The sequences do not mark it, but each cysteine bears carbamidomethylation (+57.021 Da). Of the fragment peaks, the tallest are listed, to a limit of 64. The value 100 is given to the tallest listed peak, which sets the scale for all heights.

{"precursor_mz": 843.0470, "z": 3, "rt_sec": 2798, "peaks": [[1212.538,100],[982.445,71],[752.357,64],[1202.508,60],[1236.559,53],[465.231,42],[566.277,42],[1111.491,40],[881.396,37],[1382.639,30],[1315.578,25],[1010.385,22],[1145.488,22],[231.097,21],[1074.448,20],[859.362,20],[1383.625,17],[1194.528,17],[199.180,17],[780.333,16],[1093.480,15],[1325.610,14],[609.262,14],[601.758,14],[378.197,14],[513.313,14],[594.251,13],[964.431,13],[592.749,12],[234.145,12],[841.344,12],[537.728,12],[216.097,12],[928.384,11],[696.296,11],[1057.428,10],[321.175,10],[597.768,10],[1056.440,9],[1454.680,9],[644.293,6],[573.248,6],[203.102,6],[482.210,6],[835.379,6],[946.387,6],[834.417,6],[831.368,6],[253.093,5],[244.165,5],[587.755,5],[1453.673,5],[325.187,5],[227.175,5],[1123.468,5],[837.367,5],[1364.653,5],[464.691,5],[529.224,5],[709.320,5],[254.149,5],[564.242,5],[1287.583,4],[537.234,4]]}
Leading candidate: VEHN(deam)QSYSQAGITETEWTSGSSK - 55%; else VEHNQ(deam)SYSQAGITETEWTSGSSK - 45%
Positional isomers that this scan does not fully resolve.
Taxon: Homo sapiens
What each peak is for the leading candidate:
| m/z | ion |
|---|---|
| 203.10 | int TE-CO |
| 216.10 | int QS |
| 231.10 | int TE |
| 234.15 | y2 |
| 253.09 | int HN(deam) |
| 321.18 | y3 |
| 378.20 | y4 |
| 464.69 | b8-H2O^2+ |
| 465.23 | y5 |
| 537.73 | b9^2+ |
| 564.24 | b10-H2O^2+ |
| 566.28 | y6 |
| 573.25 | b10^2+ |
| 592.75 | b11-H2O^2+ |
| 597.77 | y11-H2O^2+ |
| 601.76 | b11^2+ |
| 609.26 | b5 |
| 696.30 | b6 |
| 752.36 | y7 |
| 831.37 | a7 |
| 837.37 | prec-NH3^3+ |
| 841.34 | b7-H2O |
| 859.36 | b7 |
| 881.40 | y8 |
| 928.38 | b8-H2O |
| 946.39 | b8 |
| 964.43 | y9-H2O |
| 982.45 | y9 |
| 1056.44 | b9-H2O |
| 1057.43 | b9-NH3 |
| 1074.45 | b9 |
| 1093.48 | y10-H2O |
| 1111.49 | y10 |
| 1145.49 | b10 |
| 1194.53 | y11-H2O |
| 1202.51 | b11 |
| 1212.54 | y11 |
| 1315.58 | b12 |
| 1325.61 | y12 |
| 1382.64 | y13 |
| 1453.67 | y14 |

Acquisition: Biological source: Homo sapiens. Sample conditions: strain: LoVo. Enzyme: trypsin. Method used for fragmentation: HCD.